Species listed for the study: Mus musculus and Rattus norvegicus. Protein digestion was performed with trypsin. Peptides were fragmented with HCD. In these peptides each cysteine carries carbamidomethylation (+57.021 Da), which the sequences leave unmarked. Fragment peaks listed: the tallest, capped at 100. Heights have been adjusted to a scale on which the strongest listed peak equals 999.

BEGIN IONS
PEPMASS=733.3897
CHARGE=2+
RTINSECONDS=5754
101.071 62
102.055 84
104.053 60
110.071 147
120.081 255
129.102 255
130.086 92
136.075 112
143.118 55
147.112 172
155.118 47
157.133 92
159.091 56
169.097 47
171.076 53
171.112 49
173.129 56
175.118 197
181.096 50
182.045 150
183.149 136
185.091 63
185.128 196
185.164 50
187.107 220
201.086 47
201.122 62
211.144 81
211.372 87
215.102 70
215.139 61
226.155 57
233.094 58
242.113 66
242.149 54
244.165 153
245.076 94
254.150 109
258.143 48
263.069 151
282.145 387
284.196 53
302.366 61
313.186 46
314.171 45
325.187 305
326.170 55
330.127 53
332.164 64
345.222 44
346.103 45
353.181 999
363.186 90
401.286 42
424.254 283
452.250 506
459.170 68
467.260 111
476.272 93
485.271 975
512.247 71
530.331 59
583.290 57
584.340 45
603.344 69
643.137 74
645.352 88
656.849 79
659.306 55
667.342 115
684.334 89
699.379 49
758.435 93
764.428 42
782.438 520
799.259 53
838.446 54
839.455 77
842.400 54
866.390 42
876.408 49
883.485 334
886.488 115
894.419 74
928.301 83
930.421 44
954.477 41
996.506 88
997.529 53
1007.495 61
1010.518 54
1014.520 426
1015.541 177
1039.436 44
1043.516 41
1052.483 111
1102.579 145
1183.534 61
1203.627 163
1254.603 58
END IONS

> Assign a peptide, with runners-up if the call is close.
(pyro)-QGIAVMTPTVPGSPK 99%

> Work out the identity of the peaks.
101.071 → Q immonium
104.053 → M immonium
129.102 → y1-H2O
130.086 → y1-NH3
143.118 → internal-GI-CO
147.112 → y1
157.133 → internal-IA-CO
171.112 → internal-GI
173.129 → internal-TV-CO
185.091 → internal-SP
185.128 → internal-IA
201.122 → internal-TV
226.155 → y2-H2O
233.094 → internal-MT
242.113 → internal-PGS
242.149 → internal-GIA
244.165 → y2
254.150 → a3
282.145 → b3
284.196 → internal-IAV
313.186 → y3-H2O
314.171 → y3-NH3
325.187 → a4
332.164 → internal-VMT
353.181 → b4
424.254 → a5
452.250 → b5
467.260 → y5-H2O
485.271 → y5
583.290 → b6
584.340 → y6
684.334 → b7
764.428 → y8-H2O
782.438 → y8
883.485 → y9
1014.520 → y10
1015.541 → y10 M+1